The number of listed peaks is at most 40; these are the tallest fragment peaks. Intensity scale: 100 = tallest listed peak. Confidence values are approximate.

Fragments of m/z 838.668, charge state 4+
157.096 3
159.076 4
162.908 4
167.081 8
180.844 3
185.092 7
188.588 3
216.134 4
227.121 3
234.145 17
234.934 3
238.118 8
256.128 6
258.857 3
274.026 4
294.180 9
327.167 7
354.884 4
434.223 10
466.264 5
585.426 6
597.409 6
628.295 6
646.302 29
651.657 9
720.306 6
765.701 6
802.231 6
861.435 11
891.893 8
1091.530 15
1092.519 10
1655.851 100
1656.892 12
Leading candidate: SAPSAASANEKEAAKDPAPPVATVTESKPDAESK
Confidence: 0.60
Lower-ranked matches: something else 0.40
Interpreted peaks: 157.10 = PS-28 internal, 159.08 = b2, 167.08 = PS-18 internal, 185.09 = PS internal, 216.13 = y2-18, 234.15 = y2, 238.12 = b3-18, 256.13 = b3, 294.18 = PPV internal, 327.17 = APSA internal, 434.22 = y4, 466.26 = PPVAT internal, 628.30 = y6-18, 646.30 = y6, 861.44 = y8, 1091.53 = y10, 1655.85 = y16

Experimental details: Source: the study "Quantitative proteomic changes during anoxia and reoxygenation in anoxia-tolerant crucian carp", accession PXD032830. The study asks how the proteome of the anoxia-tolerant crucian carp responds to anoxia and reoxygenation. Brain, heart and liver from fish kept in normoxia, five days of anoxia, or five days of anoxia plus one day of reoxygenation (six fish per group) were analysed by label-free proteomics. Tissue lysis, acetone precipitation, reduction and alkylation, trypsin digestion, ZipTip C18 cleanup; nano-LC on a 50 cm PepMap C18 column with a Q Exactive, data-dependent top-10 HCD, label-free quantification. The proteins had been digested by trypsin. Analysis was carried out on Q Exactive.